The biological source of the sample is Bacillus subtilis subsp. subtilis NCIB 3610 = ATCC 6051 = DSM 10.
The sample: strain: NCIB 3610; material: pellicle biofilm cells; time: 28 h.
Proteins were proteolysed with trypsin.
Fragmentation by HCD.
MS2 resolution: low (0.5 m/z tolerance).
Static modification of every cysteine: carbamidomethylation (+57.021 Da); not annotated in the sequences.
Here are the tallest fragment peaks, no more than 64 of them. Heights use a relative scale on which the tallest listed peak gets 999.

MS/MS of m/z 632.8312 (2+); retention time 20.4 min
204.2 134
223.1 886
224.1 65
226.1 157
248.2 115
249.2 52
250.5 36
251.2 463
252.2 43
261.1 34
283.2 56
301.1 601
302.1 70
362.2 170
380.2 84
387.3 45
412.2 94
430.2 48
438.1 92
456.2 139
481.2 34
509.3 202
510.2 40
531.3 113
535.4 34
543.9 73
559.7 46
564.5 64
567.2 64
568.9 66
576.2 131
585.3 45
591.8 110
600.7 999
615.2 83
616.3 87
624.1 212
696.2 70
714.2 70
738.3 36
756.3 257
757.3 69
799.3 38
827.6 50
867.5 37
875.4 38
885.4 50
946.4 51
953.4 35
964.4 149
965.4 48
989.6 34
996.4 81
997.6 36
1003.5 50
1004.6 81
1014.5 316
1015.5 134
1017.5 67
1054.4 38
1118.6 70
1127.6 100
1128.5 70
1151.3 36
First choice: HIEEPKTEPGK (99%)
PTMs: none; Formula: C55H89N15O19; Error: +1.5 ppm; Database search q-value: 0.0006; Measured neutral mass: 1263.648 Da; Specificity: one end was not made by the enzyme
Marked peaks: 204.2 y_2 | 301.1 y_3 | 430.2 y_4 | 531.3 y_5 | 756.3 y_7 | 885.4 y_8 | 1014.5 y_9 | 1127.6 y_10 | 251.2 b_2 | 380.2 b_3 | 509.3 b_4 | 964.4 b_8 | 1118.6 b_10 | 283.2 y_3-H2O | 412.2 y_4-H2O | 738.3 y_7-H2O | 867.5 y_8-H2O | 996.4 y_9-H2O | 362.2 b_3-H2O | 946.4 b_8-H2O | 223.1 a_2 | 481.2 a_4 | 624.1 parent-H2O^2 | 510.2 b_4 isotope | 757.3 y_7 isotope | 965.4 b_8 isotope | 997.6 y_9-H2O isotope | 1015.5 y_9 isotope | 1128.5 y_10 isotope